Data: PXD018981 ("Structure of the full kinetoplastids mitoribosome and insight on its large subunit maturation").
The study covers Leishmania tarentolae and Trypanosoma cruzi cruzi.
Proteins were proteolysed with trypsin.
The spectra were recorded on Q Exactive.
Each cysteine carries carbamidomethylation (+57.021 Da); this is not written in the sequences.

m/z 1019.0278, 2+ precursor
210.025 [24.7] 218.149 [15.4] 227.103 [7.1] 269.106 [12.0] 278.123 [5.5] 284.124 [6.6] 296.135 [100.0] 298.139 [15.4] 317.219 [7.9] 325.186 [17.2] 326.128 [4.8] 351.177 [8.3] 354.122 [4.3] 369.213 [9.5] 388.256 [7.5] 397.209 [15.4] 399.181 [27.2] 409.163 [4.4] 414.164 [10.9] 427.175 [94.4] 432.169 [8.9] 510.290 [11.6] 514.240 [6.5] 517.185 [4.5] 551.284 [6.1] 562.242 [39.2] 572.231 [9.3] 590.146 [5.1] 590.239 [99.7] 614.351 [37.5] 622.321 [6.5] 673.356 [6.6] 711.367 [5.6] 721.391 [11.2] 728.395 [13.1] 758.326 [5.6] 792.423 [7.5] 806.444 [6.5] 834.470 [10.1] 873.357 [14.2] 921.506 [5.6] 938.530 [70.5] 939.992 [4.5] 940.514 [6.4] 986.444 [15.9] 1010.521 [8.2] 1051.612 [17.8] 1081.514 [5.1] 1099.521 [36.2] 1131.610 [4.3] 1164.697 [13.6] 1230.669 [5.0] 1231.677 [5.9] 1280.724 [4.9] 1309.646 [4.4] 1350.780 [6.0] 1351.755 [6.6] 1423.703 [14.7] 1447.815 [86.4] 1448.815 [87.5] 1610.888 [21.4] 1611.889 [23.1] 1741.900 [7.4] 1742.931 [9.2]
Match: TGHMYPADILPLNPEAVAK, 99%
Theoretical neutral mass: 2036.0401 Da
Annotated peaks:
218.149 → y2
317.219 → y3
388.256 → y4
614.351 → y6
728.395 → y7
938.530 → y9
1051.612 → y10
1164.697 → y11
1447.815 → y14
1610.888 → y15
1741.900 → y16
939.992 → y17^2+
296.135 → b3
427.175 → b4
590.239 → b5
758.326 → b7
873.357 → b8
986.444 → b9
1099.521 → b10
1309.646 → b12
1423.703 → b13
711.367 → y7-NH3
921.506 → y9-NH3
278.123 → b3-H2O
409.163 → b4-H2O
572.231 → b5-H2O
1081.514 → b10-H2O
399.181 → a4
562.242 → a5
1010.521 → parent-NH3^2+
227.103 → int(PE)
269.106 → int(HM)
284.124 → int(PAD)
298.139 → int(PEA)
325.186 → int(PLN)
326.128 → int(GHM)
397.209 → int(PADI)
432.169 → int(HMY)
510.290 → int(PADIL)
551.284 → int(PLNPE)
622.321 → int(PLNPEA)
1448.815 → y14 M+1
1611.889 → y15 M+1